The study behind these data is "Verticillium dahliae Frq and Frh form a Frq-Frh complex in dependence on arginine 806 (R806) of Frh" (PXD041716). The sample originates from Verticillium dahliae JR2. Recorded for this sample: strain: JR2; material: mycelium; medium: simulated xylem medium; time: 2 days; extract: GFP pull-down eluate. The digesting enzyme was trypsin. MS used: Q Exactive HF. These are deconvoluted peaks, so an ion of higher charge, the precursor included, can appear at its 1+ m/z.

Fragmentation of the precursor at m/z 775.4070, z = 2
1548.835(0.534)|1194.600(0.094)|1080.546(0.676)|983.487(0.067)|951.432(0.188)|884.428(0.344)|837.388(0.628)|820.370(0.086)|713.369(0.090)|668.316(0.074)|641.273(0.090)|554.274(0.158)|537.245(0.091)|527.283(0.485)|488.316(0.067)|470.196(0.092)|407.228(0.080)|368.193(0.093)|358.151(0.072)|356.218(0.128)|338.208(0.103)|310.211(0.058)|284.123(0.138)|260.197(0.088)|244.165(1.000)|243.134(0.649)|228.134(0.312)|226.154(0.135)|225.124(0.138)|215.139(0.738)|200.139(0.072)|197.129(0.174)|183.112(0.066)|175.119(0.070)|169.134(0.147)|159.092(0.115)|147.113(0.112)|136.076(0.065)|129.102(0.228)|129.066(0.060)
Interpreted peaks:
147.113,y1
244.165,y2
527.283,y5
713.369,y6
884.428,y8
983.487,y9
1080.546,y10
1194.600,y11
243.134,b2
356.218,b3
129.102,y1-H2O
226.154,y2-H2O
225.124,b2-H2O
338.208,b3-H2O
215.139,a2
169.134,PV-CO internal
197.129,PV internal
200.139,IN-CO internal
228.134,IN internal
284.123,PAD internal
358.151,GNW internal
368.193,NPVG internal
554.274,PVGNW internal
159.092,imm W
Putative peptide: EIINPVGNWPADPK (0.99)
Modified residues: none | Elemental formula: C71H108N18O21 | Calculated mass: 1548.7936 Da | Error: +3.7 ppm | Matched intensity: 73% | Bonds covered: 9 of 13 | Neutral mass: 1548.799 Da | Stretches of unproven order: E1-I2, G7-N8, P10-D12